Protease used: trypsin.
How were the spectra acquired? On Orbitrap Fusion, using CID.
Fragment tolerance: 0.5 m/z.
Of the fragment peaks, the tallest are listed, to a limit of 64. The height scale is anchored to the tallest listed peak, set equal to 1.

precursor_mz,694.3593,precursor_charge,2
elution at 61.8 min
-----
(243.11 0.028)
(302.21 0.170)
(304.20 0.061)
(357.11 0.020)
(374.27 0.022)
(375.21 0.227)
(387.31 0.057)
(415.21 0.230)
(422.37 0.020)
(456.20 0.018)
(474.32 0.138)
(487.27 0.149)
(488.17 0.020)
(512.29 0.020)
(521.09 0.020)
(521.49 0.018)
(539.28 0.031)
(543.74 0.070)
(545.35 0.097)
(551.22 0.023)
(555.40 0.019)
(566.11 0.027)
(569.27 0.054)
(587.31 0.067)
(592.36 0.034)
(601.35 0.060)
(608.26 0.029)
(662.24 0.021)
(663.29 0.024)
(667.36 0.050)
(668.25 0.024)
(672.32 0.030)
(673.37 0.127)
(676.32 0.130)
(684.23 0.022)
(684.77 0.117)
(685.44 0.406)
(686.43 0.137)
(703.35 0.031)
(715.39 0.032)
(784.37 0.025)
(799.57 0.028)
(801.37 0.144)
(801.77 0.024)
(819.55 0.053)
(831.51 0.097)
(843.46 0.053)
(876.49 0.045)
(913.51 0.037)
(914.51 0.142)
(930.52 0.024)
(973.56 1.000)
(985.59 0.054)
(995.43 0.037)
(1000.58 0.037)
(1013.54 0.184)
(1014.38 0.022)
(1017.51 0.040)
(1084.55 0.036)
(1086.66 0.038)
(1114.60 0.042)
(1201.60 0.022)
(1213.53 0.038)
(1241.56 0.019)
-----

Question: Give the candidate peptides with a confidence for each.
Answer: VSSEALQQAVAER, probability 99%

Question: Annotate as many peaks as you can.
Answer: y2 +ER (304.20), y3 +A (375.21), y5 +AV (545.35), y6 +Q (673.37), y7 +Q (801.37), y10 +EAL (1114.60), y11 +S (1201.60), y11^2+ (601.35), b6 (587.31), b7 +Q (715.39), b8 +Q (843.46), b10 +AV (1013.54), b11 +A (1084.55), b12 +E (1213.53), y7-NH3 (784.37), b6-H2O (569.27), y4 or b5 (474.32), y8 or b9 (914.51), prec-H2O^2+ (685.44), b10 M+1 (1014.38)

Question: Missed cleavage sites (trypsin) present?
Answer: No missed sites.

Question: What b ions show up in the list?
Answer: b6, b7, b8, b10, b11 and b12.

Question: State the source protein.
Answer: Uncharacterized protein (AB1Y20_014253, A0AB34IEF9), residues 405 to 417.